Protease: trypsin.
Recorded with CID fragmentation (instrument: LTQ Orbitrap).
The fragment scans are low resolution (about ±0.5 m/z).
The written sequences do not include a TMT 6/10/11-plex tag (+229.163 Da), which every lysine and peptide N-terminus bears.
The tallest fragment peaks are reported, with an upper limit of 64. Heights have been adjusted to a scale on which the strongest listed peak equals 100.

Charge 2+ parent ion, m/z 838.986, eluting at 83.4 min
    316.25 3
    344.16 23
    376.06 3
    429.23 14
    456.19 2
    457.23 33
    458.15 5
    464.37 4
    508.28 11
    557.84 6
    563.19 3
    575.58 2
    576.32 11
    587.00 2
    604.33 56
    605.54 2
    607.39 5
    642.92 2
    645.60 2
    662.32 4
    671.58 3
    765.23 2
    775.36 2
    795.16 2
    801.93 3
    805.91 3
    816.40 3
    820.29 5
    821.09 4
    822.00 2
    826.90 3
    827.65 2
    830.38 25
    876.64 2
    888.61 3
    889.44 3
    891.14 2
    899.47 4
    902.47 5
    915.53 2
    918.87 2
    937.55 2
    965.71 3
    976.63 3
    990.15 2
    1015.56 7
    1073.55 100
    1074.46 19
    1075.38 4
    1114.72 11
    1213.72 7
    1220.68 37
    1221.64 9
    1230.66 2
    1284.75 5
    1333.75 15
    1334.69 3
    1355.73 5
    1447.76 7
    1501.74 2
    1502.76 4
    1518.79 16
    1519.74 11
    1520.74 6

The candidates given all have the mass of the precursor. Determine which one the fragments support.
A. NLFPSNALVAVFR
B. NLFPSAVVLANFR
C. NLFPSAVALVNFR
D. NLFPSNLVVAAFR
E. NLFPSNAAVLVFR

Choose D, NLFPSNLVVAAFR. Count the b and y ions that match: 12 for A, 10 for B, 10 for C, 19 for D and 12 for E.

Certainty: confident
Peak labels: 316.25 a1, 344.16 b1, 429.23 a2, 457.23 b2, 458.15 b2 isotope, 464.37 y4, 563.19 y5, 576.32 a3, 604.33 b3, 662.32 y6, 775.36 y7, 902.47 b6, 976.63 y9, 1015.56 b7, 1073.55 y10, 1074.46 y10 isotope, 1114.72 b8, 1213.72 b9, 1220.68 y11, 1221.64 y11 isotope, 1284.75 b10, 1333.75 y12, 1334.69 y12 isotope, 1355.73 b11, 1502.76 b12